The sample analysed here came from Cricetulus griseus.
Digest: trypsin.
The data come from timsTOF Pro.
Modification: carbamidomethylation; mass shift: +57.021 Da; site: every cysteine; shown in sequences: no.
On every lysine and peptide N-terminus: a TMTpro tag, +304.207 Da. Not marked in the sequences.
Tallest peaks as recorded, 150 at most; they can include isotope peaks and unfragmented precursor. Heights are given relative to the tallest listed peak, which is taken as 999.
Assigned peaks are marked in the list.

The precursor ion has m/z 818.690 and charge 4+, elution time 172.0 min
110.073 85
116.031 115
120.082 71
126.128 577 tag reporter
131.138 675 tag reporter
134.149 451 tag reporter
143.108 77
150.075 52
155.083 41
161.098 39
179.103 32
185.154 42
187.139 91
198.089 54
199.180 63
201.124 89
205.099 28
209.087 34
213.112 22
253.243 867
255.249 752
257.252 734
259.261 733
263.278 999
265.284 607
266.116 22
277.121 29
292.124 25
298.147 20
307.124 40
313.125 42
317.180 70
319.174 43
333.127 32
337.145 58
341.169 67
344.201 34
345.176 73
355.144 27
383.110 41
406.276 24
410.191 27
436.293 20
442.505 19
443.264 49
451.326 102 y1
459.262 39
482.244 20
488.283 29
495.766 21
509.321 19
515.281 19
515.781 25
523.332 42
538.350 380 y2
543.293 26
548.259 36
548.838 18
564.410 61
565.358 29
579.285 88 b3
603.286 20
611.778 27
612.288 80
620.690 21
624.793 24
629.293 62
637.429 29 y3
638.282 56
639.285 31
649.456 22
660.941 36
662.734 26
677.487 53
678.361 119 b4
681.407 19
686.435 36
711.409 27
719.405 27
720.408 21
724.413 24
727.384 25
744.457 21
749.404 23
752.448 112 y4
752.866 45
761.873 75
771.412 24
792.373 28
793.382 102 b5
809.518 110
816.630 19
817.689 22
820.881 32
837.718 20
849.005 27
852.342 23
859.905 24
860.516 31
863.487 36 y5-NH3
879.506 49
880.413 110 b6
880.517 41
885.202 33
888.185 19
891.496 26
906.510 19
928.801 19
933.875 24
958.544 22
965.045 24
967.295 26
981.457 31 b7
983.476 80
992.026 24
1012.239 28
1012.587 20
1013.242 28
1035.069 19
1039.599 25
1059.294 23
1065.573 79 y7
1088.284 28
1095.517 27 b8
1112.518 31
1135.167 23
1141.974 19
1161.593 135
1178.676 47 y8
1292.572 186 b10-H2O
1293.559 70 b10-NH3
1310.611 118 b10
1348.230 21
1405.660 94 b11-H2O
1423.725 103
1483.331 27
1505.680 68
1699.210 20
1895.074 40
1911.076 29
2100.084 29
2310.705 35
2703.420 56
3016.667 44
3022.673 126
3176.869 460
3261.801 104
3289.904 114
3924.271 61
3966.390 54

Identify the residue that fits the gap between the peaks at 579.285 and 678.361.
The residue matching the gap of 99.076 is valine (V), residue mass 99.068.

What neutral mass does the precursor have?
3270.731 Da, calculated as (m/z − 1.00728) × 4.

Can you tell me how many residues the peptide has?
25 residues.

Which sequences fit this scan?
GGCVDSTNQSLVLLLMTLGQQDVSK (99%)

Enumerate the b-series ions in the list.
b3, b4, b5, b6, b7, b8 and b10.